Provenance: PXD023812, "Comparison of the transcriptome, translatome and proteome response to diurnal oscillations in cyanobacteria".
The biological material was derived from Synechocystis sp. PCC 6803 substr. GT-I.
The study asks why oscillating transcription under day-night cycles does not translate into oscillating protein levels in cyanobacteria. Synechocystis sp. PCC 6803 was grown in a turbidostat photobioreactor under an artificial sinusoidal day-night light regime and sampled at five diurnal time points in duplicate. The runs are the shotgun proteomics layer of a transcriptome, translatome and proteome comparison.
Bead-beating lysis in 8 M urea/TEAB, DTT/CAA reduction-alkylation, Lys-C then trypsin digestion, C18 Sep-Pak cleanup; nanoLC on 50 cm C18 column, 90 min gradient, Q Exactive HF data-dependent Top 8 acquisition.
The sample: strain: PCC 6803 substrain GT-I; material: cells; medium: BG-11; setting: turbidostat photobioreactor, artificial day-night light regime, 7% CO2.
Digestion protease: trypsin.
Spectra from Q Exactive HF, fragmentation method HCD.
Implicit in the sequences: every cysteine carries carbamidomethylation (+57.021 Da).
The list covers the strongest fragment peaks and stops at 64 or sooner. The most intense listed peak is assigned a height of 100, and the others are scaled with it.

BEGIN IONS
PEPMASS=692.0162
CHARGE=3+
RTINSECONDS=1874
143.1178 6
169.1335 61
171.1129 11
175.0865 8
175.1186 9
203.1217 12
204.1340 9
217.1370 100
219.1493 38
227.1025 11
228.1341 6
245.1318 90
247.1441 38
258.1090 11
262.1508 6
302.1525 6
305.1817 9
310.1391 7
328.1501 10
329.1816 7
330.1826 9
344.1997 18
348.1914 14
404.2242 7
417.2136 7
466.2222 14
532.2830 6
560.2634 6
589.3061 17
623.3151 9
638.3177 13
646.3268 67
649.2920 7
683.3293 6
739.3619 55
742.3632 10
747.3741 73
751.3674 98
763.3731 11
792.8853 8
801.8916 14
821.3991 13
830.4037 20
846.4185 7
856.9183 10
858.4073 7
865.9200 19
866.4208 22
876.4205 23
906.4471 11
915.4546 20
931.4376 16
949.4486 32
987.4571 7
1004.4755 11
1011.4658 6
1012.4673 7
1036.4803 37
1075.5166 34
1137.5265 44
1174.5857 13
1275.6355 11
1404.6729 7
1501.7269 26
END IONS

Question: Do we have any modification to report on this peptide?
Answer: No, none.

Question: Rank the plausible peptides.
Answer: IMVAGTPETVAQHPSSYTGK (almost certain)

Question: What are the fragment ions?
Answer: 204.1340 y2; 305.1817 y3; 739.3619 y7; 876.4205 y8; 1004.4755 y9; 1075.5166 y10; 1174.5857 y11; 1275.6355 y12; 638.3177 y12++; 1404.6729 y13; 1501.7269 y14; 751.3674 y14++; 801.8916 y15++; 830.4037 y16++; 865.9200 y17++; 915.4546 y18++; 245.1318 b2; 344.1997 b3; 858.4073 y8-H2O; 987.4571 y9-NH3; 742.3632 y14-H2O++; 792.8853 y15-H2O++; 821.3991 y16-H2O++; 856.9183 y17-H2O++; 906.4471 y18-H2O++; 217.1370 a2; 143.1178 internal-VA-CO; 171.1129 internal-VA; 227.1025 internal-PE; 228.1341 internal-VAG; 302.1525 internal-MVA; 310.1391 internal-TPE-H2O; 328.1501 internal-TPE; 329.1816 internal-VAGT; 866.4208 y17++ M+1

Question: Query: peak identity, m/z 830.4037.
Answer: The ion y16++ gives the peak at m/z 830.4037; it corresponds to the last 16 residues (GTPETVAQHPSSYTGK), charge 2+.

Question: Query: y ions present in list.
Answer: y2, y3, y7, y8, y9, y10, y11, y12, y13, y14, y15, y16, y17 and y18.

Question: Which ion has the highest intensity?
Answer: m/z 217.1370 is identified as a2, representing the first 2 residues (IM), charge 1+, minus CO.